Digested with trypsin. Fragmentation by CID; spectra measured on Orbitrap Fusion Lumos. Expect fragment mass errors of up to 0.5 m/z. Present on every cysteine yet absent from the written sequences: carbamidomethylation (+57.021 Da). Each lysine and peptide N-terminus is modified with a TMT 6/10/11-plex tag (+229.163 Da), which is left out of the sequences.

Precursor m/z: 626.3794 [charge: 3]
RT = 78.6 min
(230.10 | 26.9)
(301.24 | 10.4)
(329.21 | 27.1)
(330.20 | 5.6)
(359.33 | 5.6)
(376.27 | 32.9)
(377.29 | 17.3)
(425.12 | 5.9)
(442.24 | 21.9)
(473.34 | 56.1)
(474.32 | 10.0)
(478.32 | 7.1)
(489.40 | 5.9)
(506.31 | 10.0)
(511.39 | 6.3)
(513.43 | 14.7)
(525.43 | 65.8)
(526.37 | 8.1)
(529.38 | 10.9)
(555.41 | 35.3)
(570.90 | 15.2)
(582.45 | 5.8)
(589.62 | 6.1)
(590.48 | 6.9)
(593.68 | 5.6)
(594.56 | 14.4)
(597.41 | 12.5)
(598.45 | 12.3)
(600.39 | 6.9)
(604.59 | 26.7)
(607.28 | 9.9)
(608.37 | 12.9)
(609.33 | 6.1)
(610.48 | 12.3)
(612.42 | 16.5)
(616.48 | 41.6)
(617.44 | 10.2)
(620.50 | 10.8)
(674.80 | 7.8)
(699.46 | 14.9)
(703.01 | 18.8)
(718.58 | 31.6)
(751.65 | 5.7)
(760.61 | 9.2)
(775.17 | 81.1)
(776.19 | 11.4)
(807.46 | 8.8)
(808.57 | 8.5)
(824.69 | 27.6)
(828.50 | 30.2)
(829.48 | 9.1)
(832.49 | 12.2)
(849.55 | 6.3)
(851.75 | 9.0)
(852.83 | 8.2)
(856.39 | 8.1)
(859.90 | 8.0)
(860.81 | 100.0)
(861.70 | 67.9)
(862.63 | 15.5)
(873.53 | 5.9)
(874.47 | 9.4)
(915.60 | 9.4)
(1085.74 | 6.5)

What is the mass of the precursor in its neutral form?
(m/z − 1.00728) × 3 = 1876.116 Da.

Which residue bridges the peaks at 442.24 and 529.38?
The match is serine (S): gap 87.14, residue mass 87.03.

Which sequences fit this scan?
VLSVAESLGYRPK
ID confidence: confident

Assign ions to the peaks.
301.24 → a1
329.21 → b1
359.33 → y1-NH3
376.27 → y1
442.24 → b2
473.34 → y2
474.32 → y2 isotope
525.43 → y7++
529.38 → b3
600.39 → a4
610.48 → b4-H2O
612.42 → y3-NH3
620.50 → p-H2O+++
674.80 → y10++
699.46 → b5
703.01 → b11++
718.58 → y11++
751.65 → b12++
775.17 → y12++
828.50 → b6
829.48 → b6 isotope
832.49 → y5-NH3
849.55 → y5
915.60 → b7
1085.74 → b9